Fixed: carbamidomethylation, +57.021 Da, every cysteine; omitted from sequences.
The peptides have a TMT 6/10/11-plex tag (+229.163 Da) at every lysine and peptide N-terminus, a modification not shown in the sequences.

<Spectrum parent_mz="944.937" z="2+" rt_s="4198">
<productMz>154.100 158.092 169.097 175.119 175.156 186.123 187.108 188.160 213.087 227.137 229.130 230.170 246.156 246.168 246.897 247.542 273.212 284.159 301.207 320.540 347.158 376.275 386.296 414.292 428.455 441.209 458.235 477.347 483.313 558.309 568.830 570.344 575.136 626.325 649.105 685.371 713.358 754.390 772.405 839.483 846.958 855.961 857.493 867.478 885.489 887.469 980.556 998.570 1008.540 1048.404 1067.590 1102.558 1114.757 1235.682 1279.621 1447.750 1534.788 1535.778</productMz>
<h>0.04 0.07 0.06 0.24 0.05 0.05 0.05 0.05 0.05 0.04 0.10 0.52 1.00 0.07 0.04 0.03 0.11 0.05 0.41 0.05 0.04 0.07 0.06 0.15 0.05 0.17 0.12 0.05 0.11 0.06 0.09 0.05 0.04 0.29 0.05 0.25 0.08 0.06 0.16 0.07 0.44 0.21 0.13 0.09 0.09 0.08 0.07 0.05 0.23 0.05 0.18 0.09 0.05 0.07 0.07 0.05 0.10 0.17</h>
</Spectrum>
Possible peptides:
* ALS[Phospho]SDSILS[Phospho]PAPDAR, 65%
* ALSS[Phospho]DSILS[Phospho]PAPDAR, 35%
Protein: Mitotic interactor and substrate of PLK1 (MISP, Q8IVT2); Location: 392-406; Observed mass: 1887.859 Da
Assignments (best match): 246.156 -> y2, 230.170 -> cleaved tag, 301.207 -> b1, 626.325 -> y6, 685.371 -> b5-H3PO4, 175.119 -> y1, 1008.540 -> y10-H3PO4, 441.209 -> y4-NH3, 772.405 -> b6-H3PO4, 414.292 -> b2, 458.235 -> y4, 483.313 -> b3-H3PO4, 273.212 -> a1, 229.130 -> y2-NH3, 885.489 -> b7-H3PO4, 158.092 -> y1-NH3, 386.296 -> a2, 169.097 -> internal PA, 570.344 -> b4-H3PO4, 213.087 -> internal PD, 998.570 -> b8-H3PO4

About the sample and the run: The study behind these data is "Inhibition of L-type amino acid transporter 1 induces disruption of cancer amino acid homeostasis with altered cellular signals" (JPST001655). The sample was obtained from Homo sapiens. Experimental condition: material: biliary tract cancer cells; strain: KKU-100; time: 30 min; extract: Fe(III)-IMAC phosphopeptide enrichment. Protein digestion was performed with trypsin. Instrument: Q Exactive.